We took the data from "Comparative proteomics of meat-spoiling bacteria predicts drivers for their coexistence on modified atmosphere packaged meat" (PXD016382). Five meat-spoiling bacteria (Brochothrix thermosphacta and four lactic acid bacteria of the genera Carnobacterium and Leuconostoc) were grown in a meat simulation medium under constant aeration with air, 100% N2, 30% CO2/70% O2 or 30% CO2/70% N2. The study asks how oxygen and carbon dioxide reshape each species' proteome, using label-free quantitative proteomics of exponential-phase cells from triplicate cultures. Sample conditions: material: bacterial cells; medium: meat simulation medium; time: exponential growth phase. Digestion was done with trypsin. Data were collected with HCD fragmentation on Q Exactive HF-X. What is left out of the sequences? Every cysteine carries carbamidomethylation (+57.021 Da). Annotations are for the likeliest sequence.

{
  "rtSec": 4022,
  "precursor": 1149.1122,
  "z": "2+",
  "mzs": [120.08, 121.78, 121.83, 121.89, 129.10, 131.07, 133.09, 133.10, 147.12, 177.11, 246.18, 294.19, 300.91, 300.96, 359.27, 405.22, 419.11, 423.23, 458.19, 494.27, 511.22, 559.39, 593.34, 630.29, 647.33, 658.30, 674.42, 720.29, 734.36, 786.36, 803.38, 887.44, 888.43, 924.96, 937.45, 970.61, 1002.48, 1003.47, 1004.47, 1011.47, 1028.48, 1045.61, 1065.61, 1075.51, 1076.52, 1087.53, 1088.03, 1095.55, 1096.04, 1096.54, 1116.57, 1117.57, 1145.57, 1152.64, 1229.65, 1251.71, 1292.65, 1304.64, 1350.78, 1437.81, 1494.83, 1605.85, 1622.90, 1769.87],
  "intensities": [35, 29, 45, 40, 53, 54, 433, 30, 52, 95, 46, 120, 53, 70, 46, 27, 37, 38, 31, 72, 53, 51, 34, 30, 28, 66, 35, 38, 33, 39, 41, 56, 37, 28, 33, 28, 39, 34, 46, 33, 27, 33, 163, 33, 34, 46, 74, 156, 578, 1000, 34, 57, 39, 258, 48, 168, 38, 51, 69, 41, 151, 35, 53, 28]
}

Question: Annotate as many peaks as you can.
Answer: 147.12 = y1 +K, 246.18 = y2 +V, 359.27 = y3 +L, 559.39 = y5 +SL, 674.42 = y6 +D, 1065.61 = y9 +PFF, 1152.64 = y10 +S, 1251.71 = y11 +V, 1350.78 = y12 +V, 1437.81 = y13 +S, 1494.83 = y14 +G, 1622.90 = y15 +Q, 803.38 = b8, 1145.57 = b12, 129.10 = y1-H2O, 1605.85 = y15-NH3, 511.22 = b6-NH3, 658.30 = b7-NH3, 786.36 = b8-NH3, 1028.48 = b11-H2O, 1117.57 = a12, 120.08 = Imm-F

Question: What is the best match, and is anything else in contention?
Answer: LDAGNGFQGSVVSPFFDSLLVK [very high]

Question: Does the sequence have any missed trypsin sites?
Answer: Zero missed sites.

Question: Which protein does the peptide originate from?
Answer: Pyruvate carboxylase (MX635_04690, A0AAW8RC07, Carnobacterium divergens), residues 372 to 393; it is shared, with other genes numbering 4.

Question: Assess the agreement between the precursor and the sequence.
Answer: The m/z should be 1149.0943 in theory, so the error is +15.6 ppm.

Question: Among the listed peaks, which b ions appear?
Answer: b8 and b12.